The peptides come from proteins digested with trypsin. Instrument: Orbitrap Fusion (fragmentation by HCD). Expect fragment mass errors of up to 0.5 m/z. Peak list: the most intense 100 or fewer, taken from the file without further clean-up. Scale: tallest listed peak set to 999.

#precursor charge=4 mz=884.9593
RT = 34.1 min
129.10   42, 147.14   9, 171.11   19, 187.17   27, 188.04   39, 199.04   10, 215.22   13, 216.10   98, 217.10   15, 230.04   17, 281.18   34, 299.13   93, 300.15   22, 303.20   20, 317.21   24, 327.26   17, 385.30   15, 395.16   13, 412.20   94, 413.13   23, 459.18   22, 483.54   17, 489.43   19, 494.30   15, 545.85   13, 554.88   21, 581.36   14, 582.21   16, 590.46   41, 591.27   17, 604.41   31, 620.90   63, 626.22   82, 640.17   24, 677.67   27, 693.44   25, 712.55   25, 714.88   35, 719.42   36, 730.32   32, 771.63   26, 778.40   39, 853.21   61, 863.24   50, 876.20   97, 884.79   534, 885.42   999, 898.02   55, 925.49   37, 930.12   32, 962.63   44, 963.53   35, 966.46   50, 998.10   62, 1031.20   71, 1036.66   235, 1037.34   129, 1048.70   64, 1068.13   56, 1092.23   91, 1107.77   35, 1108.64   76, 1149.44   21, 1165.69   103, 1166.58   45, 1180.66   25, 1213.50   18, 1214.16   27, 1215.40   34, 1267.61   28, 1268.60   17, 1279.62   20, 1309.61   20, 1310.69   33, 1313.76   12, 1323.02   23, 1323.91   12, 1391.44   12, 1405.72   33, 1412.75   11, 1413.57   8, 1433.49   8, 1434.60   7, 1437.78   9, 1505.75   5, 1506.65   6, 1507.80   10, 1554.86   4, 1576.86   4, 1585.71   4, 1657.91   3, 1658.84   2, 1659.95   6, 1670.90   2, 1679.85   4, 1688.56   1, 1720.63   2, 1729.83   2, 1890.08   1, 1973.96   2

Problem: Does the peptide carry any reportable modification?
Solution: No, nothing to report.

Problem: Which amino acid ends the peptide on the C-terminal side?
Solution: Lysine, K.

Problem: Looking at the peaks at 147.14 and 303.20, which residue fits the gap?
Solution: Taking the difference yields 156.06, in agreement with arginine (R), residue mass 156.10.

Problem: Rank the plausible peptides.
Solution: NTTIPTKHSQVFSTAEDNQSAVTIHVLQGERK - confident

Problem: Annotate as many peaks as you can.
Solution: 129.10 -> y1-H2O | 147.14 -> y1 | 188.04 -> a2 | 199.04 -> b2-NH3 | 216.10 -> b2 | 299.13 -> b3-H2O | 303.20 -> y2 | 317.21 -> b3 | 412.20 -> b4-H2O | 489.43 -> y4 | 554.88 -> b10²⁺ | 604.41 -> b11²⁺ | 719.42 -> y13²⁺ | 730.32 -> y6 | 853.21 -> y23³⁺ | 898.02 -> y16²⁺ | 962.63 -> y17²⁺ | 966.46 -> y8 | 998.10 -> y18²⁺ | 1036.66 -> y28³⁺ | 1048.70 -> y19²⁺ | 1092.23 -> y20²⁺ | 1108.64 -> b10 | 1165.69 -> y21²⁺ | 1180.66 -> y10 | 1215.40 -> y22²⁺ | 1313.76 -> y24-H2O²⁺ | 1323.02 -> y24²⁺ | 1391.44 -> y25²⁺ | 1437.78 -> y13 | 1505.75 -> y27²⁺ | 1679.85 -> y15